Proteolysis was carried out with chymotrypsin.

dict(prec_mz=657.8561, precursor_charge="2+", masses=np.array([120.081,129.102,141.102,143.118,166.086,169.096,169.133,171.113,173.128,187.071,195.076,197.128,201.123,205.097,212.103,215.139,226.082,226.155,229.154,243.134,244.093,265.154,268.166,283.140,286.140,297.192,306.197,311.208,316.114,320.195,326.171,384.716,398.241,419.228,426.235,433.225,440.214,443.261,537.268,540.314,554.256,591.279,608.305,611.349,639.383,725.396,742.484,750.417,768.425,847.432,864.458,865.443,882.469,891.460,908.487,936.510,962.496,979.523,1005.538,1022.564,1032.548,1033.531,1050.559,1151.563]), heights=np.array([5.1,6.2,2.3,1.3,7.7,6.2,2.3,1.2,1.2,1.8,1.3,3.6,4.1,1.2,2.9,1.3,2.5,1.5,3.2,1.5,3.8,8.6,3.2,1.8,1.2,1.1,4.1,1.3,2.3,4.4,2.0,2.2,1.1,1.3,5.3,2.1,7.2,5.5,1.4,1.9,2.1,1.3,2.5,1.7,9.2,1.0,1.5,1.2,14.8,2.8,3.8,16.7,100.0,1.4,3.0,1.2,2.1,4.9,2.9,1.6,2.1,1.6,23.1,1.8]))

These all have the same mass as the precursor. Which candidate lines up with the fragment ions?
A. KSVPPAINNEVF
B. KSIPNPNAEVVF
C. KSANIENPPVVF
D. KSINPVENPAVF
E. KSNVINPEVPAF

D
The matched b and y ions number 3 for A, 4 for B, 3 for C, 11 for D and 2 for E.

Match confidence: 0.99
Assignments:
120.081 imm. F
141.102 int(PA-CO)
143.118 int(AV-CO)
166.086 y1
169.096 int(PA)
169.133 int(PV-CO)
171.113 int(AV)
173.128 int(SI-CO)
197.128 int(PV)
201.123 int(SI)
212.103 int(NP)
226.082 int(EN-H2O)
244.093 int(EN)
265.154 y2
268.166 int(PAV)
283.140 int(NPA)
311.208 b3-H2O
320.195 b6^2+
326.171 int(PVE)
384.716 b7^2+
426.235 b4-NH3
433.225 b8-NH3^2+
440.214 int(NPVE)
443.261 b4
537.268 int(PVENP)
540.314 b5
608.305 int(PVENPA)
639.383 b6
750.417 b7-H2O
768.425 b7
864.458 b8-H2O
865.443 b8-NH3
882.469 b8
962.496 b9-NH3
979.523 b9
1022.564 a10
1032.548 b10-H2O
1033.531 b10-NH3
1050.559 b10